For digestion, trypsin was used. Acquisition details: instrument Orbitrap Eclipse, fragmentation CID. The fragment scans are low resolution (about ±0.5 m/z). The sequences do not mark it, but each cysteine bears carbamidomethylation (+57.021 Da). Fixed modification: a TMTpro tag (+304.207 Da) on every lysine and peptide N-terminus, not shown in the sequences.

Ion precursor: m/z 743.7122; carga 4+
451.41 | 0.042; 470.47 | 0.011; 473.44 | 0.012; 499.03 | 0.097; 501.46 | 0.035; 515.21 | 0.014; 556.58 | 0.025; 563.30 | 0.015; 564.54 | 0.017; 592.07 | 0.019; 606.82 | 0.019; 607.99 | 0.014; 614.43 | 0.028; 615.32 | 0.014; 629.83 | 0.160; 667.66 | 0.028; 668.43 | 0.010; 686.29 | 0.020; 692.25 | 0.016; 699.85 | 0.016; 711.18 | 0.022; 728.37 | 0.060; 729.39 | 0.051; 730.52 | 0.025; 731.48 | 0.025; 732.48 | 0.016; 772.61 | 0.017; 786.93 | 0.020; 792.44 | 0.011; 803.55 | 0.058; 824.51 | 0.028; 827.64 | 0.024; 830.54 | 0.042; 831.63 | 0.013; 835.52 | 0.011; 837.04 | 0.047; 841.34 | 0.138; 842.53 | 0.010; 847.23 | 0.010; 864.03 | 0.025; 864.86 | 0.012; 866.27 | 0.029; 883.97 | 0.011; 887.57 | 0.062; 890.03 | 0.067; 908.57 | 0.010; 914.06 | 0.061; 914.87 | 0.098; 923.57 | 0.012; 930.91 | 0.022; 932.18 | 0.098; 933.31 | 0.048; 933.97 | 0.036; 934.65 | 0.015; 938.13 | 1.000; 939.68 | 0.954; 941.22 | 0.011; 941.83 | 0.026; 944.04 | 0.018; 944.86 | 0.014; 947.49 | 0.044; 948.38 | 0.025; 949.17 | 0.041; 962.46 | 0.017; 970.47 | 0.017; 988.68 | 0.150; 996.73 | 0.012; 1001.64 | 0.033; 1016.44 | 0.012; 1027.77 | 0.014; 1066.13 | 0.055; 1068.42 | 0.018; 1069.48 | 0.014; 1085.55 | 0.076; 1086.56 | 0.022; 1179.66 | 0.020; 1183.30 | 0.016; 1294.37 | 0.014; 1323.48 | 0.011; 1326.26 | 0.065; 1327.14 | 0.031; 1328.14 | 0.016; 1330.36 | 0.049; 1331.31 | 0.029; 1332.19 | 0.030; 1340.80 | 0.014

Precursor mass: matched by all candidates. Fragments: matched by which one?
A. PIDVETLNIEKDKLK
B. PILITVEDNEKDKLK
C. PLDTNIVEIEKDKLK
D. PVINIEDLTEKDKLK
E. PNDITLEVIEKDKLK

PVINIEDLTEKDKLK, listed as D. Matched fragment ions of the b and y series: 13 for A, 16 for B, 13 for C, 28 for D and 12 for E.

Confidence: confident, 99%
Fragment annotation: 629.83 (y8+++) | 988.68 (b12++) | 841.34 (b5 or b14+++) | 499.03 (y3++) | 1085.55 (b7) | 887.57 (y7++) | 728.37 (b4) | 1066.13 (y10++) | 837.04 (y6++) | 451.41 (y1) | 501.46 (b2) | 1001.64 (y9++) | 614.43 (b3) | 930.91 (b11++) | 1086.56 (b7 isotope) | 615.32 (b3 isotope)